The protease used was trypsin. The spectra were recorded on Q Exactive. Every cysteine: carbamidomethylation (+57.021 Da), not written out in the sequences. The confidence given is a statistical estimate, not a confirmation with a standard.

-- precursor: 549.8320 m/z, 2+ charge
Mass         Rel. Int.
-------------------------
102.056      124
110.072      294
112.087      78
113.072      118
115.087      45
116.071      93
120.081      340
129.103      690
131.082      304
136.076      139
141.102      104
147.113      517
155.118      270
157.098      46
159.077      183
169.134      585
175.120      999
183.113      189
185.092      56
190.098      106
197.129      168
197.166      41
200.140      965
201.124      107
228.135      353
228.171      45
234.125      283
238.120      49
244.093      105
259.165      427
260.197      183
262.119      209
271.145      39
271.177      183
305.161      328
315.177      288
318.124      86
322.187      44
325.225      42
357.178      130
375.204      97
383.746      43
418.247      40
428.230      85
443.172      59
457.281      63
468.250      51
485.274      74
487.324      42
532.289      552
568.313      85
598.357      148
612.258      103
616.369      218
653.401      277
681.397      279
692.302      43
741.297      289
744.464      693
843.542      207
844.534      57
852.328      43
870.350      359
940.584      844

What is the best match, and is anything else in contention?
ASPVKENILK
Probability: 99%

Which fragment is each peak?
y8 940.584, y6 744.464, y1-H2O 129.103, y1 147.113, a3 228.135, a2 131.082, int PVKENI 681.397, y5 616.369, y2 260.197, b2 159.077, y5-H2O 598.357, int ENI 357.178, immonium E 102.056, int PVKEN 568.313, int KENI 485.274, b3-H2O 238.120, int PVK 325.225, y4 487.324

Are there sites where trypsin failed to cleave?
1 altogether: after K5.

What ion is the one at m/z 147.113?
m/z 147.113, ion y1, the last residue (K), charge 1+.